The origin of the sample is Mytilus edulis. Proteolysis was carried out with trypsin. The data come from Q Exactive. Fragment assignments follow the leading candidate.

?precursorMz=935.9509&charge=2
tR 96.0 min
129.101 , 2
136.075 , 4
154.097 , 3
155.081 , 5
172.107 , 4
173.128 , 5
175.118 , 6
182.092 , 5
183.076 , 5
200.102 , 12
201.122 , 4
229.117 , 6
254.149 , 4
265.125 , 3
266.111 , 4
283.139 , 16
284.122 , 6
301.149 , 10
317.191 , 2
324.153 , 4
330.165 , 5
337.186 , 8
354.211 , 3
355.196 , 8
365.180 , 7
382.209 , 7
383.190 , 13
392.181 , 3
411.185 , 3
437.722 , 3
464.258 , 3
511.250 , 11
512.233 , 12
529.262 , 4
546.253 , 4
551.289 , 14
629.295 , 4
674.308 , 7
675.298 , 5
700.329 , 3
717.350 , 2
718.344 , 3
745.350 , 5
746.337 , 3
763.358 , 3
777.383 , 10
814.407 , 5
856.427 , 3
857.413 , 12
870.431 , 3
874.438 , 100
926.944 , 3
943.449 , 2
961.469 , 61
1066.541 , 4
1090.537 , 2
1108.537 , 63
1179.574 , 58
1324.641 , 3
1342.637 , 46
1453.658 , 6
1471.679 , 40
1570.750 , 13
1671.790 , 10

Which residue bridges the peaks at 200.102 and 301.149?
A gap of 101.047 fits threonine (T), residue mass 101.048.

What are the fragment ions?
175.12 y1+ +R, 317.19 y3+ +AA, 464.26 y4+ +F, 551.29 y5+ +S, 777.38 y7+ +PE, 874.44 y8+ +P, 437.72 y8++, 961.47 y9+ +S, 1108.54 y10+ +F, 1179.57 y11+ +A, 1342.64 y12+ +Y, 1471.68 y13+ +E, 1570.75 y14+ +V, 1671.79 y15+ +T, 200.10 b2+ +QA, 301.15 b3+ +T, 529.26 b5+ +VE, 763.36 b7+ +YA, 856.43 y8-H2O+, 857.41 y8-NH3+, 1090.54 y10-H2O+, 546.25 y10-NH3++, 1453.66 y13-H2O+, 182.09 b2-H2O+, 183.08 b2-NH3+, 283.14 b3-H2O+, 284.12 b3-NH3+, 382.21 b4-H2O+, 383.19 b4-NH3+, 511.25 b5-H2O+, 512.23 b5-NH3+, 674.31 b6-H2O+, 675.30 b6-NH3+, 745.35 b7-H2O+, 746.34 b7-NH3+, 172.11 a2+, 926.94 parent-H2O++, 173.13 internal TV-CO, 201.12 internal TV, 229.12 internal VE, 324.15 internal PPE, 330.17 internal TVE, 392.18 internal VEY, 411.19 internal SPPE, 629.30 internal PPESFA, 136.08 Y immonium

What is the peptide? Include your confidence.
QATVEYAFSPPESFAAR, probability 99%

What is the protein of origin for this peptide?
Translocon-associated protein subunit alpha (MEDL_60177, A0A8S3V1R7), residues 137 to 153.

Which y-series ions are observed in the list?
y1, y3, y4, y5, y7, y8, y9, y10, y11, y12, y13, y14 and y15.